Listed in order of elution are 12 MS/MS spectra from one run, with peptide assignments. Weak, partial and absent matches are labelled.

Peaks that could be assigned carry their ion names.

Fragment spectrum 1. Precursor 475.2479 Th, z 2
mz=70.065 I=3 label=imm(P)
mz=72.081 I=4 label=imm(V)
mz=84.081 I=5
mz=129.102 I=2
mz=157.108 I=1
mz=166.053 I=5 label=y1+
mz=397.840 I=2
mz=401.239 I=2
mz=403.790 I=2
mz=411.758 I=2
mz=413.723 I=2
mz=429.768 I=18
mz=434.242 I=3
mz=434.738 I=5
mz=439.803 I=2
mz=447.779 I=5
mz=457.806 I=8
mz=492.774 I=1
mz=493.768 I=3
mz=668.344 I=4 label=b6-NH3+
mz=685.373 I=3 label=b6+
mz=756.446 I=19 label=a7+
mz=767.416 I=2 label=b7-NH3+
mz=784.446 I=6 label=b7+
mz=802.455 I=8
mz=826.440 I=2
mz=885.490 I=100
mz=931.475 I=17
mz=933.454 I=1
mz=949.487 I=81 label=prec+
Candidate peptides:
* RPRSSTVM[Oxidation] (confidence 90%)

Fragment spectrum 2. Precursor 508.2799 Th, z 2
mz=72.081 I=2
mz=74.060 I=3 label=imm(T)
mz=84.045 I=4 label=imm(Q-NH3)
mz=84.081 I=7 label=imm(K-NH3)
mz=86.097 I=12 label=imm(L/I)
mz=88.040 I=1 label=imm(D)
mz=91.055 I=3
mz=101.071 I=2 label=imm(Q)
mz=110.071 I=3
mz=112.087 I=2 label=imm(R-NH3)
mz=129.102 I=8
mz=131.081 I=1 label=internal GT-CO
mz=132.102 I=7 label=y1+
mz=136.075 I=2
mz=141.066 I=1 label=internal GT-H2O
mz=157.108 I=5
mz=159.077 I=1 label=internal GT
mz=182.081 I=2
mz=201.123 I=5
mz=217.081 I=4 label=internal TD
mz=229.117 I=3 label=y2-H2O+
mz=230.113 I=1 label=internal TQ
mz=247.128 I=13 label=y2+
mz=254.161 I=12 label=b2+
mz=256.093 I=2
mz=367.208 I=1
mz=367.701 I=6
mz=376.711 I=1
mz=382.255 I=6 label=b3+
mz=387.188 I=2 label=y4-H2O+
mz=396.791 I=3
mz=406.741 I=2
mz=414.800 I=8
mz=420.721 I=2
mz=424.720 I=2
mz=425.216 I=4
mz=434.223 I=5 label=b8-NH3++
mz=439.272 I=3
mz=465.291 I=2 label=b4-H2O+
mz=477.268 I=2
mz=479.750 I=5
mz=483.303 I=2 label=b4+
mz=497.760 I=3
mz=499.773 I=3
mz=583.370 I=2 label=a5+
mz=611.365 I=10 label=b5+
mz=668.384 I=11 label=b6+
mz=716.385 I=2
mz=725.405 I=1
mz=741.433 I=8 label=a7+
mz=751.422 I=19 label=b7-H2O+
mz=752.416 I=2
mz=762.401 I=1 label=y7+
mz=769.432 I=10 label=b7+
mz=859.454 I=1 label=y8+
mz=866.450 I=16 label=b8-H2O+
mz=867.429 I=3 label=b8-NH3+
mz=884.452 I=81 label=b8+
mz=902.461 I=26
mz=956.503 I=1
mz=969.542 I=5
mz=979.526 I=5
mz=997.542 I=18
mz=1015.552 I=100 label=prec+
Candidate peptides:
* RPKTQGTDL (confidence 99%)

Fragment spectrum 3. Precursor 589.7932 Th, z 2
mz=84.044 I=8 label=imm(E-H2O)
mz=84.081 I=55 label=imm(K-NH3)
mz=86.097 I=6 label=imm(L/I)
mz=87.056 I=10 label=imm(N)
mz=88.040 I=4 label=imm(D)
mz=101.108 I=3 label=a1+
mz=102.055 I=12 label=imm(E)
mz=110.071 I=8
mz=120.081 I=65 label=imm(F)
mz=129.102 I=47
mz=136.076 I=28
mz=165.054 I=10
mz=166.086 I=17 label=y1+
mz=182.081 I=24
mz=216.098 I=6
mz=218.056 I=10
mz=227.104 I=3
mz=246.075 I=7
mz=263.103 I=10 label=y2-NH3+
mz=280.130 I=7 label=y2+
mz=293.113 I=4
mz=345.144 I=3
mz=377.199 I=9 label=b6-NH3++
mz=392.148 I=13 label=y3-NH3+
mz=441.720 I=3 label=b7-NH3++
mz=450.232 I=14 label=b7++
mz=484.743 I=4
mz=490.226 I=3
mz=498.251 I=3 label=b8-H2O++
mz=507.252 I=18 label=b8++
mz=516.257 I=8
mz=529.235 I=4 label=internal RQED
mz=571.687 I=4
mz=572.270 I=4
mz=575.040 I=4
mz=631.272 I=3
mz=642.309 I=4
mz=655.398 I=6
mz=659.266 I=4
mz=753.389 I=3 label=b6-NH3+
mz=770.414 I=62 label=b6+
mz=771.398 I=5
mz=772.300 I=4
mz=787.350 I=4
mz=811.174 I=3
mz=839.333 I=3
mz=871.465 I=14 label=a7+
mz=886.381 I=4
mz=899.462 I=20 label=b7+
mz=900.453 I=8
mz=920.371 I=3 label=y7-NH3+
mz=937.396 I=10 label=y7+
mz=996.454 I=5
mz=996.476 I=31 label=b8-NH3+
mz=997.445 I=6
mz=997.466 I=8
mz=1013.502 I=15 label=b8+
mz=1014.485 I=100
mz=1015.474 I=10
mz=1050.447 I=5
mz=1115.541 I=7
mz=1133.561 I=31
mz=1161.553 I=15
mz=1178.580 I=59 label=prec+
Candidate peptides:
* KIRQEDENF (confidence 99%)

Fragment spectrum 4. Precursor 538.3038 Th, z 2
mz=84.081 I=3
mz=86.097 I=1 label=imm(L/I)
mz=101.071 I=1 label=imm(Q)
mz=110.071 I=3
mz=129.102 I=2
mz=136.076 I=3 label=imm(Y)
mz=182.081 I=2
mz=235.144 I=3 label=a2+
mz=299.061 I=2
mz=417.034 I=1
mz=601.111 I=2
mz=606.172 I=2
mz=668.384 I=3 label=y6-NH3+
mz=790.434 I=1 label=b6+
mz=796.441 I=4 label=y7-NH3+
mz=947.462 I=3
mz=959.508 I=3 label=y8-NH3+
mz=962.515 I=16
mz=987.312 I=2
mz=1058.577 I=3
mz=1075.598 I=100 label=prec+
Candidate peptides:
* VYQSRRGPL (confidence 60%)

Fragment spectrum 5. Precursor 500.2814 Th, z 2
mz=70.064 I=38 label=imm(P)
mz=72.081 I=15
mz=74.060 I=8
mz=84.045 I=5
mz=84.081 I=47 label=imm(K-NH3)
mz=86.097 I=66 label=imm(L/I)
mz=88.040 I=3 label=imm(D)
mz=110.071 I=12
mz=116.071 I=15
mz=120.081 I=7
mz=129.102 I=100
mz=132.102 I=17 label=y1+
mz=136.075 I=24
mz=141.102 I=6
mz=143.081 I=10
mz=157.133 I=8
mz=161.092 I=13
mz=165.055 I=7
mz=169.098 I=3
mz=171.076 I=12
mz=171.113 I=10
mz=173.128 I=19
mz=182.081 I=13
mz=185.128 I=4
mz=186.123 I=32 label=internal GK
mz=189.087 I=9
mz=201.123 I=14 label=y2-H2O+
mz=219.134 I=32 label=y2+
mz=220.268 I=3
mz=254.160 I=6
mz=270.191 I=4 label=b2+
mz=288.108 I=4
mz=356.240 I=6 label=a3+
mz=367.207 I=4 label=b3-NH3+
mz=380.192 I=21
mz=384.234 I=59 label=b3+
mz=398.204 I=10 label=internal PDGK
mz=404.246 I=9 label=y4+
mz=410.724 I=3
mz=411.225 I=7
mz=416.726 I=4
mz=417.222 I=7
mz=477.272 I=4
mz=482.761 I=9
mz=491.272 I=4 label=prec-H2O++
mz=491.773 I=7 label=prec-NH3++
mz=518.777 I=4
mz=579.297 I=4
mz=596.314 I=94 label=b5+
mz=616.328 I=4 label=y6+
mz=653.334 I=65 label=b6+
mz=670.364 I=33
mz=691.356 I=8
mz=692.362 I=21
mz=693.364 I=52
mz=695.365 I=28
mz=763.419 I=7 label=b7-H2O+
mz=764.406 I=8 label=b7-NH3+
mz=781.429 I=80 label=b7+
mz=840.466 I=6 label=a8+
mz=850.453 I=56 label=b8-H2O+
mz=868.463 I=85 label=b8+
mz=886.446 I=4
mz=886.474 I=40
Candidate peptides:
* RLNPDGKSI (confidence 99%)

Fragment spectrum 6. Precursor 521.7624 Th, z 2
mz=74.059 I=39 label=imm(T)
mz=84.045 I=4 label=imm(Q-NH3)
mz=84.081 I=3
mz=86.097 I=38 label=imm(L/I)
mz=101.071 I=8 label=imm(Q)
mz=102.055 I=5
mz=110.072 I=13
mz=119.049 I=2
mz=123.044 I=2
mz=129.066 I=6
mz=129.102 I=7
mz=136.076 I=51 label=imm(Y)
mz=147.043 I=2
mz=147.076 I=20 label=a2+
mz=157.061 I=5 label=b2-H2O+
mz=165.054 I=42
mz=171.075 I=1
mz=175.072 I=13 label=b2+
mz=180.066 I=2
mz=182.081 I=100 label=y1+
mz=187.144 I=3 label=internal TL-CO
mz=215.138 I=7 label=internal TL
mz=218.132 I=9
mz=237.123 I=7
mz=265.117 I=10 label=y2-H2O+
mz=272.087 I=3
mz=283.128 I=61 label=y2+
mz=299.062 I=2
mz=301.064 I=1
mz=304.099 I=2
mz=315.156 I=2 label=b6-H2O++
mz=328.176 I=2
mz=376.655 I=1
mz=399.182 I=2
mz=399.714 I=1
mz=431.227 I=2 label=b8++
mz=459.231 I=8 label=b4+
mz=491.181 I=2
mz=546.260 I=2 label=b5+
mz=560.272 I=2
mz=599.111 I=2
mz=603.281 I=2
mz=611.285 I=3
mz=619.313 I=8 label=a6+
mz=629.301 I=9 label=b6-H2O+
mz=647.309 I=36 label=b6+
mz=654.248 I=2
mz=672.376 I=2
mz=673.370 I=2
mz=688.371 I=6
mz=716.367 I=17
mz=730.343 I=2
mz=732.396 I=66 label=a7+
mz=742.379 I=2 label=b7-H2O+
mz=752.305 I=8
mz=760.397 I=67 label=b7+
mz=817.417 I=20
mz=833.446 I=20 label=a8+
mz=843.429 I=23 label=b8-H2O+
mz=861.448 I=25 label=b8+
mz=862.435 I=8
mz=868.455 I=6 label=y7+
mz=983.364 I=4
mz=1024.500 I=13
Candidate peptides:
* SSQRSTLTY (confidence 99%)

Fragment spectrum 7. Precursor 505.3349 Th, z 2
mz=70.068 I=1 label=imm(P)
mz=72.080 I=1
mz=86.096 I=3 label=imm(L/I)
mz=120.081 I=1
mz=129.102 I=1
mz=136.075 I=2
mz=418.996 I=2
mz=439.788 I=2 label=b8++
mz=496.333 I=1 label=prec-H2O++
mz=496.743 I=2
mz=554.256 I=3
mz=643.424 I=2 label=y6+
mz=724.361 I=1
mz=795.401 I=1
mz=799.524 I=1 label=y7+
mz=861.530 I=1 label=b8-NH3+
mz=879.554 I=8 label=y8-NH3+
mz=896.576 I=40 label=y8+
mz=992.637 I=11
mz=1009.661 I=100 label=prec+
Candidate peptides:
* LPRGKGIRL (confidence 99%)

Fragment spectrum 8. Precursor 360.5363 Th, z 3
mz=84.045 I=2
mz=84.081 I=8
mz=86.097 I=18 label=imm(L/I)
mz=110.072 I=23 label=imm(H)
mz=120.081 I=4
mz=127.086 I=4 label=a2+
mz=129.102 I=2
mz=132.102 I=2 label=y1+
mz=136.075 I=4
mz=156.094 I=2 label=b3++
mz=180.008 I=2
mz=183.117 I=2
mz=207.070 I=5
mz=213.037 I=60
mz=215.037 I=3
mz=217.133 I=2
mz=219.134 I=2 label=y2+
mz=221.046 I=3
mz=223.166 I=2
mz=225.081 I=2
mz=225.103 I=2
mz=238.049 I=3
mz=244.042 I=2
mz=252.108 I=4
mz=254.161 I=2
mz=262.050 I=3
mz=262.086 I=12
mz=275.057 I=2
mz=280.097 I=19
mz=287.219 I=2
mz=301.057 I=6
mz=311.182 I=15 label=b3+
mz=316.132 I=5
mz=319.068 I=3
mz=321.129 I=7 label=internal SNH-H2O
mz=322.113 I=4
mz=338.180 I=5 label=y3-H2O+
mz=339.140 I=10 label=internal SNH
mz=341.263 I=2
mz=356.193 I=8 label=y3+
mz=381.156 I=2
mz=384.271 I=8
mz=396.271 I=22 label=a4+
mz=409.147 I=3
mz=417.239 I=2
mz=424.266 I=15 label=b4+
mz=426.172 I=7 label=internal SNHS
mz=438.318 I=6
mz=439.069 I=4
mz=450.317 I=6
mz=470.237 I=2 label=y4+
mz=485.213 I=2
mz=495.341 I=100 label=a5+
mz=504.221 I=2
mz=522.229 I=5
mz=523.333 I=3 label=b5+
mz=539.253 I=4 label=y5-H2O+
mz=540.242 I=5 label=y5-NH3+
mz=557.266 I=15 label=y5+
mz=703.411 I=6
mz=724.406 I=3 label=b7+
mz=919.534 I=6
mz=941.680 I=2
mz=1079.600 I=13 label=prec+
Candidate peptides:
* GPRLVSNHSL (confidence 99%)

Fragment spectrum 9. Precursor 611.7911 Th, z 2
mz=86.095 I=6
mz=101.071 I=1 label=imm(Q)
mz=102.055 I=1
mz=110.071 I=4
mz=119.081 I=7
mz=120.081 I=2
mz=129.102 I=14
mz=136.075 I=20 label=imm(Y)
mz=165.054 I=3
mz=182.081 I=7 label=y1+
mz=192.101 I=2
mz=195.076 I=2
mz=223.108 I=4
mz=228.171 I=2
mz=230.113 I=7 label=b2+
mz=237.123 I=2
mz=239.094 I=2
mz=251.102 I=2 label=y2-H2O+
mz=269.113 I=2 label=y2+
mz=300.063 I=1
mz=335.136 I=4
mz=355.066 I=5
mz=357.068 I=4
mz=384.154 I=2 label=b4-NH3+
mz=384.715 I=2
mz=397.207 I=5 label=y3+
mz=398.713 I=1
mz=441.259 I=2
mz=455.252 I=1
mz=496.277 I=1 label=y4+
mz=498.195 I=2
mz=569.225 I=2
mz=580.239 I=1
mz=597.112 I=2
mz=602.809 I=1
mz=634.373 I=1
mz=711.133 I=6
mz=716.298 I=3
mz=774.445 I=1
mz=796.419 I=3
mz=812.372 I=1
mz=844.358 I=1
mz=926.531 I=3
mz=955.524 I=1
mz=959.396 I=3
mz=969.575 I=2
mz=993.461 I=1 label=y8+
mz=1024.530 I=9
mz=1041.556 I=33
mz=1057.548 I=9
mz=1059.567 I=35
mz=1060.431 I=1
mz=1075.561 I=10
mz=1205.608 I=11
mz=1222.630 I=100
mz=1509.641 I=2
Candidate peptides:
* TQNGYYVKSY (confidence 90%)

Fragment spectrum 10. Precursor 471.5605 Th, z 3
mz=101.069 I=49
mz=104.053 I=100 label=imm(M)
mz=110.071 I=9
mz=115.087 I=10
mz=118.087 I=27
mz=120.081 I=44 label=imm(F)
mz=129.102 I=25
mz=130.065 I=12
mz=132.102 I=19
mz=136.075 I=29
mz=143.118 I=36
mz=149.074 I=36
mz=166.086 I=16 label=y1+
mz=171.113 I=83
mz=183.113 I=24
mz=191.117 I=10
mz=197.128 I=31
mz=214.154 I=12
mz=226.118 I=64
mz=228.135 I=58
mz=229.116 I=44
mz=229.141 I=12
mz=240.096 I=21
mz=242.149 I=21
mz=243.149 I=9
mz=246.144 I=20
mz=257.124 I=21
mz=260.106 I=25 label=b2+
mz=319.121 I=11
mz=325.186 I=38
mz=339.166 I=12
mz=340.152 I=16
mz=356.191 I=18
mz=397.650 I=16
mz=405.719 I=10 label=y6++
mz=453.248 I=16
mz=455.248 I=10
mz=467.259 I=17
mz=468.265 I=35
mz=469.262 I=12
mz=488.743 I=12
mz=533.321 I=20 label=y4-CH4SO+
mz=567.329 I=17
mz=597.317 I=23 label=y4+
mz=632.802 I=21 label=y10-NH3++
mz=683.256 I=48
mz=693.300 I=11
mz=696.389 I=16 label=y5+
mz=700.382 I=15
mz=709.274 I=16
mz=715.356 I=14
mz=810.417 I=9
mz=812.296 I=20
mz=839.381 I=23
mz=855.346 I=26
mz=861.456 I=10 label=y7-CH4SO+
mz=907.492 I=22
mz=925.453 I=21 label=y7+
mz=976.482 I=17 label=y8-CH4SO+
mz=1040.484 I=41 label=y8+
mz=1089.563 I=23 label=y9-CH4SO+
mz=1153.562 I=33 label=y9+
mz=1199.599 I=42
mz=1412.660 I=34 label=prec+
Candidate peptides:
* MQIDDNVM[Oxidation]RKF (confidence 99%)

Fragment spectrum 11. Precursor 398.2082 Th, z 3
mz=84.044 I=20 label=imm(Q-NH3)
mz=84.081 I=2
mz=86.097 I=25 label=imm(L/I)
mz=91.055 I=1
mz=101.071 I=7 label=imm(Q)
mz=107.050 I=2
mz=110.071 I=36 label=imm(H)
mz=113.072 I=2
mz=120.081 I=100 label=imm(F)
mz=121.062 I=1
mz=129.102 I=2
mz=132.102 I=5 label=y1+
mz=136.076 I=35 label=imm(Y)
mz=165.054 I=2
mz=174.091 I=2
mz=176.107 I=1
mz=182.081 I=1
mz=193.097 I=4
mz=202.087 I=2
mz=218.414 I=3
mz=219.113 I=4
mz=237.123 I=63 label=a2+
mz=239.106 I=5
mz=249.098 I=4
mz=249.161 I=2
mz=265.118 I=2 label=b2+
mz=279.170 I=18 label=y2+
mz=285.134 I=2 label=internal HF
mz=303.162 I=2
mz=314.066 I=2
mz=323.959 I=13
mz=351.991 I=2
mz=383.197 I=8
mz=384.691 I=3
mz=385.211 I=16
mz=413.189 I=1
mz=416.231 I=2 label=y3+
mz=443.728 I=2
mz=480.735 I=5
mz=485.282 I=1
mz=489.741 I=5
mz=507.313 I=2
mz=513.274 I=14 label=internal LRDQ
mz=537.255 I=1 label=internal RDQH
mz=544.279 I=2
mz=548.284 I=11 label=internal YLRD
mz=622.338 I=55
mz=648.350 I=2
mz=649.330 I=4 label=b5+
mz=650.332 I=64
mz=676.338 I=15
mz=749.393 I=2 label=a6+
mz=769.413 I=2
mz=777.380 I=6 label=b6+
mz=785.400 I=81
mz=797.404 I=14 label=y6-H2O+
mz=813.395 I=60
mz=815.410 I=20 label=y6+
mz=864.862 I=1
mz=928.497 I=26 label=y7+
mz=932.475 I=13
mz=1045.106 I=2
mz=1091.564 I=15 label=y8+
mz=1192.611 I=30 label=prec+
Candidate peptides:
* TYLRDQHFL (confidence 99%)

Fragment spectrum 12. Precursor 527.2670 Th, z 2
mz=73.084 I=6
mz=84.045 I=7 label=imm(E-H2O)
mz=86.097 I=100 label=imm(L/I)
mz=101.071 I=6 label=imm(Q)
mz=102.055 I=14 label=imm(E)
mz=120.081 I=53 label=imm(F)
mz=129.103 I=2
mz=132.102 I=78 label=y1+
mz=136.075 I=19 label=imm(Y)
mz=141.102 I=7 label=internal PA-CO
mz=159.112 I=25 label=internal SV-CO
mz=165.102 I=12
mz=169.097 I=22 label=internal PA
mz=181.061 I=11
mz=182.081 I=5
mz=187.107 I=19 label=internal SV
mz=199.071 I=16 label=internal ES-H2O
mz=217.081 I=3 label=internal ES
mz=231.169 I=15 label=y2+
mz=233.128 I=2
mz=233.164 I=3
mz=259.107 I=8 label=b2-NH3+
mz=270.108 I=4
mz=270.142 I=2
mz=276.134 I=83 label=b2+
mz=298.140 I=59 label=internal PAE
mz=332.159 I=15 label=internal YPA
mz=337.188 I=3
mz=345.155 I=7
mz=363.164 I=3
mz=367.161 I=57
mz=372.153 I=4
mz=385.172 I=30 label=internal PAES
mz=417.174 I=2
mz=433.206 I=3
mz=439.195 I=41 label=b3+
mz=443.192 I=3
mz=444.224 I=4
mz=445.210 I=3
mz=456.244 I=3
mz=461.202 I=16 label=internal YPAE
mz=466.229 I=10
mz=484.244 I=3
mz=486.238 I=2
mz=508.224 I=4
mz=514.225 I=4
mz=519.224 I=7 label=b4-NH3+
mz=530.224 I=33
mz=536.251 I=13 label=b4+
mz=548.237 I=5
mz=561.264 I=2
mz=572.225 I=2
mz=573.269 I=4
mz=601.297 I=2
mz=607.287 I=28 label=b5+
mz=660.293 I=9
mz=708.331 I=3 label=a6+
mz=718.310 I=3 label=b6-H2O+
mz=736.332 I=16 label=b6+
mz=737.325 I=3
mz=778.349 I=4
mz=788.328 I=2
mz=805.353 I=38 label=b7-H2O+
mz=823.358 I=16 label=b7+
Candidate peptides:
* FQYPAESVL (confidence 99%)

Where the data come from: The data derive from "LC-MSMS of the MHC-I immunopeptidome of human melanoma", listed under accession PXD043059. The sample originates from Homo sapiens. The sample: extract: MHC class I immunoprecipitated peptides. Data were acquired on peptides that had not been treated with a protease. Instrument: orbitrap.